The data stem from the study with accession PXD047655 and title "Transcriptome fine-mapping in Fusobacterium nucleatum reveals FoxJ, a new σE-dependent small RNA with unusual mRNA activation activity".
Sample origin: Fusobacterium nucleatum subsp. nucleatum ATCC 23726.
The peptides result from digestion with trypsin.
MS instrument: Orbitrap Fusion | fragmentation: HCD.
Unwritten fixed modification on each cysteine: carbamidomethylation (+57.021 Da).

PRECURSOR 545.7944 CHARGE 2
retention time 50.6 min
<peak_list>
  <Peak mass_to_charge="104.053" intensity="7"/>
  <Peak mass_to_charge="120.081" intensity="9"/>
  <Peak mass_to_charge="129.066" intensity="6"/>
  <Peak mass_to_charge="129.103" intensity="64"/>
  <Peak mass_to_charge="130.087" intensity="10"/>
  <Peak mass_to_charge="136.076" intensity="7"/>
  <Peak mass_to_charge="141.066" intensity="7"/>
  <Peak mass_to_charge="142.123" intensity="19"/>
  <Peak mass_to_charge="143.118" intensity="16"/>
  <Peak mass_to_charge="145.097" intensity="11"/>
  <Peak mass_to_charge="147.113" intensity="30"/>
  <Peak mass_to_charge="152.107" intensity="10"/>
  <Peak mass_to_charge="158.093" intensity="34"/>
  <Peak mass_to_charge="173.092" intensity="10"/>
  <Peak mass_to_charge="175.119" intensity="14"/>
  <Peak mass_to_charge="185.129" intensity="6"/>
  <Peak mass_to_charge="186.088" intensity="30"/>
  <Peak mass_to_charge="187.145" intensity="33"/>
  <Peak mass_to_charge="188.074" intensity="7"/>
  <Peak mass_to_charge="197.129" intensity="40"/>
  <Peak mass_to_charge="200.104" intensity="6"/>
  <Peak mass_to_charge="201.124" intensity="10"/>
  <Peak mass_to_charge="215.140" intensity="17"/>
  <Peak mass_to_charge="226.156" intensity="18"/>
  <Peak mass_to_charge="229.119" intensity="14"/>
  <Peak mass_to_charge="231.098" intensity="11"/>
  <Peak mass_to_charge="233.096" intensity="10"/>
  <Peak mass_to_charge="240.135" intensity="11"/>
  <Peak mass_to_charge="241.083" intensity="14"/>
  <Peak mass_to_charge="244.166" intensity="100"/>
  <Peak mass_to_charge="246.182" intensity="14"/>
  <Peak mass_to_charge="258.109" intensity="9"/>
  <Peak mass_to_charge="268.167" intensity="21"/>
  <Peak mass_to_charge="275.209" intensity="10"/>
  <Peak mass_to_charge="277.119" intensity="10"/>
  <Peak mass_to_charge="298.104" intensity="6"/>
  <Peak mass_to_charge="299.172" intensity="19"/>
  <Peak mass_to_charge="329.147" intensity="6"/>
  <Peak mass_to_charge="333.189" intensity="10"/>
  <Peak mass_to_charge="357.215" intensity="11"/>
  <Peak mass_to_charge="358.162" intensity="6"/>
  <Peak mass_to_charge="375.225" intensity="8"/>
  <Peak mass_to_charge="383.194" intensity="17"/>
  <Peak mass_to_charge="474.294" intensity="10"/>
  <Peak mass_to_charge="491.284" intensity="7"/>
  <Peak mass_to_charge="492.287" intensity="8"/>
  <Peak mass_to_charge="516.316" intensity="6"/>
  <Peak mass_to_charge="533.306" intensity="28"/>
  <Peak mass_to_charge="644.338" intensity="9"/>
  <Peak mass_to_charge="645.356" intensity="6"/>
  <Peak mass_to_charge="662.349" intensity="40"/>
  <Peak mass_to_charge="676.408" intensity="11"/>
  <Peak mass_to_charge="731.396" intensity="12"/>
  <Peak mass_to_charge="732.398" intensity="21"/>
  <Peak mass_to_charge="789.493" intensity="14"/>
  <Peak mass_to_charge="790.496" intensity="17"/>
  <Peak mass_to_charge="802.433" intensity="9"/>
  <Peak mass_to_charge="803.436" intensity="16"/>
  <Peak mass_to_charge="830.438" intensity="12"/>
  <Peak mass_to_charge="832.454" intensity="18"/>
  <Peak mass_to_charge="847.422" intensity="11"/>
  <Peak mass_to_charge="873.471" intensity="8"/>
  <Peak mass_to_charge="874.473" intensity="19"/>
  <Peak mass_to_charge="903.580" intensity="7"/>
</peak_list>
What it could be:
#1 KFEVEVDPK, 0.90
PTMs: none; Elemental formula: C50H79N11O16; Theoretical neutral mass: 1089.5706 Da; Matched intensity: 26%; Cleavages seen: 3 of 8; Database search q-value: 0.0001; Protein: Ion-translocating oxidoreductase complex subunit B (rnfB, D5RF75); Location: 28-36; Neutral mass: 1089.574 Da; Order taken from the database: K1-V6
Matched peaks: 120.081 immonium F, 129.103 y1-H2O, 130.087 y1-NH3, 147.113 y1, 226.156 y2-H2O, 244.166 y2, 732.398 b6, 847.422 b7